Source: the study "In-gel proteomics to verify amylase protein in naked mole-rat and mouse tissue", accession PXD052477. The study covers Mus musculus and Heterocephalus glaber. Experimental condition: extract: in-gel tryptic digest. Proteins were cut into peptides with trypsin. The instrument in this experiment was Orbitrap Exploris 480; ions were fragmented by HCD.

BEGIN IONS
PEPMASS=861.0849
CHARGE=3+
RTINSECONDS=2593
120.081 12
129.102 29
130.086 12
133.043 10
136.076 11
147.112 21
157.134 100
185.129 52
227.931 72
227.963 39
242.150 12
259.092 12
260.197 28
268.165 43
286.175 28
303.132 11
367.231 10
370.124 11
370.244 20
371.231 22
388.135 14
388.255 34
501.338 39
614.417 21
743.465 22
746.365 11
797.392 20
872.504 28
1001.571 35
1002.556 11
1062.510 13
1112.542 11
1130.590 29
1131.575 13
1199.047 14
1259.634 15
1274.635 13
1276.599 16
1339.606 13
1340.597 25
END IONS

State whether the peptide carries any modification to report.
Yes, the peptide is modified: carbamidomethylation on C12.

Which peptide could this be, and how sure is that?
1) AITSNTKVDMTC(cam)EEEEELLQLK [confident]

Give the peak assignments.
157.134 a2; 185.129 b2; 268.165 b3-H2O; 501.338 y4; 388.255 y3; 1130.590 y9; 129.102 y1-H2O; 286.175 b3; 872.504 y7; 260.197 y2; 371.231 y3-NH3; 743.465 y6; 147.112 y1; 614.417 y5; 370.244 y3-H2O; 1259.634 y10; 388.135 internal EEE; 1199.047 y20++; 242.150 internal LQ; 259.092 internal EE; 130.086 y1-NH3; 370.124 internal EEE-H2O; 133.043 immonium C(cam)